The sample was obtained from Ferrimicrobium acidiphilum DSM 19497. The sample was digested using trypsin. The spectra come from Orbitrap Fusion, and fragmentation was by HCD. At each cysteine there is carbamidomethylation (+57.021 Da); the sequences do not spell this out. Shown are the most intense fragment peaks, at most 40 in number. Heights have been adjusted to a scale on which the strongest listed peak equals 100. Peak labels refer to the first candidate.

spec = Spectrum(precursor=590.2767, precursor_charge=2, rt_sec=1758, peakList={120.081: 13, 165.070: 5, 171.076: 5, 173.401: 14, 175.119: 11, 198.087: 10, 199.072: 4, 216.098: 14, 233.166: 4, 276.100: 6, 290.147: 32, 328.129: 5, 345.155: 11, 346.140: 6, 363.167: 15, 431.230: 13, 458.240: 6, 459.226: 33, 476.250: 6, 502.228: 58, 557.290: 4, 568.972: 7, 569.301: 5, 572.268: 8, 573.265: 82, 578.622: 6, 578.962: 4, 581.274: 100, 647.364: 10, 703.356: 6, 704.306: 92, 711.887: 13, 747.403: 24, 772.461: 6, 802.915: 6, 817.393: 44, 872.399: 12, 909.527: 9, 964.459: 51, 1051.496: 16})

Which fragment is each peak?
175.119 (y1), 290.147 (y2), 502.228 (y4), 573.265 (y5), 704.306 (y6), 817.393 (y7), 964.459 (y8), 1051.496 (y9), 216.098 (b2), 363.167 (b3), 476.250 (b4), 198.087 (b2-H2O), 199.072 (b2-NH3), 345.155 (b3-H2O), 346.140 (b3-NH3), 458.240 (b4-H2O), 459.226 (b4-NH3), 872.399 (b8-H2O), 581.274 (parent-H2O^2), 120.081 (Imm-F)

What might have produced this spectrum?
QSFLMAPDDR
Chance of being right: 99%